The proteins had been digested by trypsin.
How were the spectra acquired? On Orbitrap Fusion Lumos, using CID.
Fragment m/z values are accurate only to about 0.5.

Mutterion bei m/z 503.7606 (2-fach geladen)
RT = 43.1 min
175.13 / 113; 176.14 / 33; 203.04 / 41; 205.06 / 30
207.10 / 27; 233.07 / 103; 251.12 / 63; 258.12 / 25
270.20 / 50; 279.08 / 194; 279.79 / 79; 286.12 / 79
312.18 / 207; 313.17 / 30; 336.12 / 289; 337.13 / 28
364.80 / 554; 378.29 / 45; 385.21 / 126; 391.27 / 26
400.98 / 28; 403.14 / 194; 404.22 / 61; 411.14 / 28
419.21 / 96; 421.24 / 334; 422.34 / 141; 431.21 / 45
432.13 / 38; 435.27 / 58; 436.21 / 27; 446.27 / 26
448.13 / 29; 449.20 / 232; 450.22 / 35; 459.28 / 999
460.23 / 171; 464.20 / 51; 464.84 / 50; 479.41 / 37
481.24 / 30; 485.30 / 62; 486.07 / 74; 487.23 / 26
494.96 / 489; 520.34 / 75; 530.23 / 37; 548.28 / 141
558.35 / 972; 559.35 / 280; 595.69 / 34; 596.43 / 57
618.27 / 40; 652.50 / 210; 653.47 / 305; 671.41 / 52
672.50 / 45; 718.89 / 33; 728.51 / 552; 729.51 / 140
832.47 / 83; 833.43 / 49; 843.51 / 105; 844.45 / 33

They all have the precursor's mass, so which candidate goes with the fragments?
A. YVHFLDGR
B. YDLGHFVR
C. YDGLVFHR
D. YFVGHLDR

C - YDGLVFHR. b and y ions matched: 5 for A, 11 for B, 15 for C and 6 for D.

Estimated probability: 0.99
Peak annotations:
y1 175.13
y2 312.18
y3 459.28
y4 558.35
y5 671.41
y6 728.51
y6++ 364.80
y7 843.51
b2 279.08
b3 336.12
b4 449.20
b5 548.28
b7 832.47
b4-H2O 431.21
b5-H2O 530.23
a2 251.12
precursor-H2O++ 494.96
b4 13C 450.22
y3 13C 460.23
y4 13C 559.35
y6 13C 729.51
b7 13C 833.43
y7 13C 844.45